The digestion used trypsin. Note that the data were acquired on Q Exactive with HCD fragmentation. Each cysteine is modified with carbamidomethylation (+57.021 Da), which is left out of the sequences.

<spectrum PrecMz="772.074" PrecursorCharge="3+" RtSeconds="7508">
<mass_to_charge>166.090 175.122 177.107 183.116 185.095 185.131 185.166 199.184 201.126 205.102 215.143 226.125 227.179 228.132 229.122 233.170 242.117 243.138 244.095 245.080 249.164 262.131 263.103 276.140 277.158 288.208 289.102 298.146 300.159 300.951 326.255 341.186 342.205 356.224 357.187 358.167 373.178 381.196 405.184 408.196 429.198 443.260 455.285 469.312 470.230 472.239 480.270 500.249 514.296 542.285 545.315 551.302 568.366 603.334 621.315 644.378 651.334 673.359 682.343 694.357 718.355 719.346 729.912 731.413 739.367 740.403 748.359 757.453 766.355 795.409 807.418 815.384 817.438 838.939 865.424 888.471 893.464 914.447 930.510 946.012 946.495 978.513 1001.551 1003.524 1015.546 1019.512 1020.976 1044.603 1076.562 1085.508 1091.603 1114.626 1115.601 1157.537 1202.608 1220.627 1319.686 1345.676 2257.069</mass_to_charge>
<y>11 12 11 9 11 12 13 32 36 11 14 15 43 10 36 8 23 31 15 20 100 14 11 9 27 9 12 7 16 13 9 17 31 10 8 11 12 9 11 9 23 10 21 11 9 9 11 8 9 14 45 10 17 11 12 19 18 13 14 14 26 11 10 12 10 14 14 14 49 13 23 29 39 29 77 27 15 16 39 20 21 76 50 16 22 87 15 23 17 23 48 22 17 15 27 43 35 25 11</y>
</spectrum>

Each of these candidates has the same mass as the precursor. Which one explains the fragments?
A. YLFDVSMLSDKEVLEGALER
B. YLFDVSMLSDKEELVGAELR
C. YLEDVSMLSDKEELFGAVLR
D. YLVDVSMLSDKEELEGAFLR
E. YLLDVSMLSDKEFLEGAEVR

The answer is B. For the b and y ions, the match counts are 10 for A, 13 for B, 4 for C, 4 for D and 4 for E.

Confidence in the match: almost certain
Peak labels: 175.122 y1, 249.164 a2, 277.158 b2, 288.208 y2, 342.205 int ELV, 545.315 y5, 621.315 y11-NH3 2+, 644.378 y6, 673.359 y12 2+, 729.912 y13 2+, 757.453 y7, 795.409 y14 2+, 838.939 y15 2+, 888.471 y16 2+, 1015.546 y9, 1019.512 y18 2+, 1345.676 y12